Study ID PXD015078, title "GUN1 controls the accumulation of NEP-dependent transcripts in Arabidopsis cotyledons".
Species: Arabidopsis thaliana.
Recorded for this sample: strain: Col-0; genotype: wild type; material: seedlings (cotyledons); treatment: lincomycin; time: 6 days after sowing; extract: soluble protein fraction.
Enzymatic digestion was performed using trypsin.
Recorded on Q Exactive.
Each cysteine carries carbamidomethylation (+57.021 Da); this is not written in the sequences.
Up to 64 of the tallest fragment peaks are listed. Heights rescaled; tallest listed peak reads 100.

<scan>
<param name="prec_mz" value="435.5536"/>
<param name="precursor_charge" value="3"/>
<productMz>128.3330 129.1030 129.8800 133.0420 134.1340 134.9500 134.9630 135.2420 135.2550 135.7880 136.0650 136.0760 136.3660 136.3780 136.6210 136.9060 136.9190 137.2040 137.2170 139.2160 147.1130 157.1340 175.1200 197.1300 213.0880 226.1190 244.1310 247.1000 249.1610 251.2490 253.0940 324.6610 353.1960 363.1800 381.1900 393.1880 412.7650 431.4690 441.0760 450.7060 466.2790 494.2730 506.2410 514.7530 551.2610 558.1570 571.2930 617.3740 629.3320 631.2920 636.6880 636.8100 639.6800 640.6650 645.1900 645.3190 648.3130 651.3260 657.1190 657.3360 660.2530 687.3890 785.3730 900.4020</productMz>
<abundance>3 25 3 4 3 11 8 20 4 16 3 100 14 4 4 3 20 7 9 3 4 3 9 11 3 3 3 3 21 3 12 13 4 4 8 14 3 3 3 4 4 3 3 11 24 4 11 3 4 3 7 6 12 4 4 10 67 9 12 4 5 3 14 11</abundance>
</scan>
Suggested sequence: YLKDHPDNFR [99%]
Share of listed intensity explained: 53%
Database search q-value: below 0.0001
Observed mass: 1303.639 Da
Order not shown by the fragments: D7-F9
Peak annotations: 175.12 -> y1, 551.26 -> y4, 648.31 -> y5, 324.66 -> y5^2+, 785.37 -> y6, 393.19 -> y6^2+, 900.40 -> y7, 450.71 -> y7^2+, 514.75 -> y8^2+, 571.29 -> y9^2+, 657.34 -> b5, 631.29 -> y5-NH3, 506.24 -> y8-NH3^2+, 249.16 -> a2, 213.09 -> PD internal, 244.13 -> KD internal, 253.09 -> DH internal, 381.19 -> KDH internal, 494.27 -> LKDH internal, 136.08 -> immonium Y